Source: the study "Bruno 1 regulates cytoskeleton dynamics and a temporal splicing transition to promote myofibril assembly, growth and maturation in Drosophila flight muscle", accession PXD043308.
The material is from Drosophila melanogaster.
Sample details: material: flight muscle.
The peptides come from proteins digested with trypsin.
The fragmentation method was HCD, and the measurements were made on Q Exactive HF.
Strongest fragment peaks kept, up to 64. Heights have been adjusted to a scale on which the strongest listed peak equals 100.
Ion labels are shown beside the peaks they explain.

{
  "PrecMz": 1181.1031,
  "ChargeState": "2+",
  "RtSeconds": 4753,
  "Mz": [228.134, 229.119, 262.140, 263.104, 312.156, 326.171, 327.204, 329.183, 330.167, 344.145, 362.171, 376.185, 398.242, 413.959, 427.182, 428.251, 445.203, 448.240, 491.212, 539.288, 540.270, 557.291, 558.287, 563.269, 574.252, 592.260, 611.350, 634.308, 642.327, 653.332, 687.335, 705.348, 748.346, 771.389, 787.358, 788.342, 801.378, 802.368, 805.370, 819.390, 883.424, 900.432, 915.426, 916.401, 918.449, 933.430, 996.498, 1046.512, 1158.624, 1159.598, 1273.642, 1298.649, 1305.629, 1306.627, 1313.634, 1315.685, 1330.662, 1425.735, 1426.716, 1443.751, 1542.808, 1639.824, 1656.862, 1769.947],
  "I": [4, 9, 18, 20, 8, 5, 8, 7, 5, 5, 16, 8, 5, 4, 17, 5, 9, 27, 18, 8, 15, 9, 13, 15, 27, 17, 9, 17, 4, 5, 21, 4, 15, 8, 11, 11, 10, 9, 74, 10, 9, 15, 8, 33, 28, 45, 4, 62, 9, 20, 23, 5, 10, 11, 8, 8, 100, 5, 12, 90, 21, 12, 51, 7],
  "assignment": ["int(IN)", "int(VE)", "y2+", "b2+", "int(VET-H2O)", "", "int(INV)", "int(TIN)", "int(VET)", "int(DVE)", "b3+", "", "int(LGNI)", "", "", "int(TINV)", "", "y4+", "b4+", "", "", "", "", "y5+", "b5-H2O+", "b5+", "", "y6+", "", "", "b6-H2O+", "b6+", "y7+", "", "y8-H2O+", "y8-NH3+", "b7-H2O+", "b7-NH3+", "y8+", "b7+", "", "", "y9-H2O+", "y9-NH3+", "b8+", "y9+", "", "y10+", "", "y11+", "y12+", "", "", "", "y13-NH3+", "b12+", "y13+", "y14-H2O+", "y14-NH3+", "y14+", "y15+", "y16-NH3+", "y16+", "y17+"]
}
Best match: FDVETINVLGNIIQGNADSVDK
P(correct): 99%
Runners-up: none found
Modified residues: none
Precursor mass error: +2.4 ppm
Intensity explained: 84%
From protein: Larval serum protein 2 (Lsp2, Q24388)
Position in protein: 345-366
Protein's organism: Drosophila melanogaster